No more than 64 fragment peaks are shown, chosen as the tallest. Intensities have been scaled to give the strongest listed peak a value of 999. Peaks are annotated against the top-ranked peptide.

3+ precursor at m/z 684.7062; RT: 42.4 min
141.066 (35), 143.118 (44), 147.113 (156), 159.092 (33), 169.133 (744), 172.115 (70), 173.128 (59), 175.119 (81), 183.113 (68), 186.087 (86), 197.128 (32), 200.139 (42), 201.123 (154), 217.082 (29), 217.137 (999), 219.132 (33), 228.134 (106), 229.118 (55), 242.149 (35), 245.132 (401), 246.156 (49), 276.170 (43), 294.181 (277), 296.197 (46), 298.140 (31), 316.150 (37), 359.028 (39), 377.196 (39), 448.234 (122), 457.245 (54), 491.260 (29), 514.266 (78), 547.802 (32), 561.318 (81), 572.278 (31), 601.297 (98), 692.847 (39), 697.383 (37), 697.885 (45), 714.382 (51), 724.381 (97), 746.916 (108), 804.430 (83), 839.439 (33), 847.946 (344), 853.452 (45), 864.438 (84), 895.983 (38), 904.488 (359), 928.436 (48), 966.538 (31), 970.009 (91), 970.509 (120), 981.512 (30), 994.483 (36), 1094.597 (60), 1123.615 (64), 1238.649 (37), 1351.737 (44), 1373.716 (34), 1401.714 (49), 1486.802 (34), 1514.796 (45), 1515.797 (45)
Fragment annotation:
ion	m/z
a(2)	217.137
b(2)	245.132
y(16)^2	904.488
y(15)^2	847.946
y(2)	294.181
y(1)	147.113
internal IS	201.123
y(17)^2 isotope	970.509
y(13)^2	746.916
y(5)	601.297
y(17)^2	970.009
y(14)^2	804.430
y(4)	514.266
internal IS-H2O	183.113
y(10)	1123.615
internal IS-CO	173.128
y(3)	457.245
y(6)	714.382
y(12)^2 isotope	697.885
y(2)-H2O	276.170
y(16)-NH3^2	895.983
y(12)^2	697.383
internal ISD	316.150
internal LQ	242.149
y(15)-NH3^2	839.439
internal ISD-H2O	298.140
Candidates:
  IMISDVNRPALQLSGYFK (prob. 99%)
Molecular formula: C93H150N24O26S | Precursor error: +4.6 ppm | Organism: Roseburia intestinalis | Precursor neutral mass: 2051.097 Da | Order not fixed by the main ion series: N7-R8, P9-Q12

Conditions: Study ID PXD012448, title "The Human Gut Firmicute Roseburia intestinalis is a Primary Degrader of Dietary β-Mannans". This sample is of Roseburia intestinalis L1-82 origin. Conditions of this sample: strain: L1-82; genome: PRJNA30005; medium: YCFA with 0.5% glucose; time: mid-exponential phase. Protein digestion was performed with trypsin. Acquisition: HCD on Q Exactive.